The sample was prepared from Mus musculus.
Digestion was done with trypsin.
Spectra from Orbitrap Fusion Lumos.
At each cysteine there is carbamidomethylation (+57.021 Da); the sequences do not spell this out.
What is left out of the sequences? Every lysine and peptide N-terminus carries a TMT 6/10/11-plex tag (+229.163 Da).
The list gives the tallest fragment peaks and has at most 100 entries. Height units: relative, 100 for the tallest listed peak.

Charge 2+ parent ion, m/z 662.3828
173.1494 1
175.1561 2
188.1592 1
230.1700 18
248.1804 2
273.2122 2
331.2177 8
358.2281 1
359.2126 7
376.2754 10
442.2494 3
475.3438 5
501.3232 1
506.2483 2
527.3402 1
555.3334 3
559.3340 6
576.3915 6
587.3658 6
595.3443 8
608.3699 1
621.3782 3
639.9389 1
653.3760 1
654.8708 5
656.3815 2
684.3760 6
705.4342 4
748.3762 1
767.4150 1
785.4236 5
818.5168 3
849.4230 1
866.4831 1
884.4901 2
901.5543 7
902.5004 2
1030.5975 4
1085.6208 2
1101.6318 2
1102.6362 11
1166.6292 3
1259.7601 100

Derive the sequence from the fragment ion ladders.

The precursor at m/z 662.3828 with charge 2+ has a neutral mass of 1322.751 Da.

y ladder from the C-terminus, baseline water + proton = 19.018:
y1 376.2754: +357.2576 = K(+229.16)
y2 475.3438: +99.0684 = V
y3 576.3915: +101.0477 = T
y4 705.4342: +129.0427 = E
y5 818.5168: +113.0826 = L/I
Remaining mass between the last y ion and MH+: 505.24 = a gap consistent with E + M(+15.99), after taking off the terminal +229.16

b series (read from the N-terminus; start 1.007, a proton):
b1 359.2126: +358.2053 = E with the terminal +229.16
b2 506.2483: +147.0357 = M(+15.99)
b4 748.3762: +242.1279 = a gap consistent with E + L/I
b5 849.4230: +101.0468 = T
Delta (MH+ - H2O - last b): 456.32 = a gap consistent with K(+229.16) + V

EM[Oxidation]LETVK matches; calculated mass 1322.752 Da. The masses do not tell L from I, so that choice is not read from the ladders.

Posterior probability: 99%
Explained peaks:
mz,ion
230.1700,intact tag
376.2754,y1
331.2177,a1
359.2126,b1
901.5543,y6-CH4SO
684.3760,b4-CH4SO
576.3915,y3
785.4236,b5-CH4SO
475.3438,y2
705.4342,y4
818.5168,y5
442.2494,b2-CH4SO
555.3334,b3-CH4SO
884.4901,b6-CH4SO
506.2483,b2
849.4230,b5
748.3762,b4
653.3760,precursor-H2O++